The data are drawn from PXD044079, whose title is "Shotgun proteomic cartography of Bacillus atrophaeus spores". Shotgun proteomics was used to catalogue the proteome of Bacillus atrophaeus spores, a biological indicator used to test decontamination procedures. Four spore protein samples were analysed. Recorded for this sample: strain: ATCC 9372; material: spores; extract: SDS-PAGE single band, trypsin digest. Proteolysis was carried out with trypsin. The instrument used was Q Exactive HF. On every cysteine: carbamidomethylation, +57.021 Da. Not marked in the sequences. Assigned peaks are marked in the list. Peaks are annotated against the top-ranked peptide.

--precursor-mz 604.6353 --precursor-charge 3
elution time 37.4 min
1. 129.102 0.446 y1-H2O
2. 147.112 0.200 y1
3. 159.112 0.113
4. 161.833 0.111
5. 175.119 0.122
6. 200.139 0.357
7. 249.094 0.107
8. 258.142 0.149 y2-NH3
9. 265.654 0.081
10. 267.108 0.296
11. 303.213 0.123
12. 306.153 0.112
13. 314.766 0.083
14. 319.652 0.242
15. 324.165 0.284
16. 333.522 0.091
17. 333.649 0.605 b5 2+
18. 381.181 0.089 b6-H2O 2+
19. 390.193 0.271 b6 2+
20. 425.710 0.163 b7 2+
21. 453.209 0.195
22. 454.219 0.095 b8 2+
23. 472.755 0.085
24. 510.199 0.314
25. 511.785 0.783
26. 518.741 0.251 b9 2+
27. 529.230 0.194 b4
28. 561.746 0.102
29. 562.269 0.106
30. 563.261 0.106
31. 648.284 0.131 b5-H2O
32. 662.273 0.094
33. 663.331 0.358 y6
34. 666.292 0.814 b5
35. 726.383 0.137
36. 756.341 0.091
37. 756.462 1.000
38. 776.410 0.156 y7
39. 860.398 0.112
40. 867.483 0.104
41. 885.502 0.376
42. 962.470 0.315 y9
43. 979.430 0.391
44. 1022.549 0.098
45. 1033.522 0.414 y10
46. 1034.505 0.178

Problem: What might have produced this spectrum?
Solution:
1. QREDHIAGEITSAEQK - 0.99
Probably mixed in: SVHEPLQTGIK (2+, m/z 604.84): 324.165: b3, 453.209: b4, 756.462: y7, 885.502: y8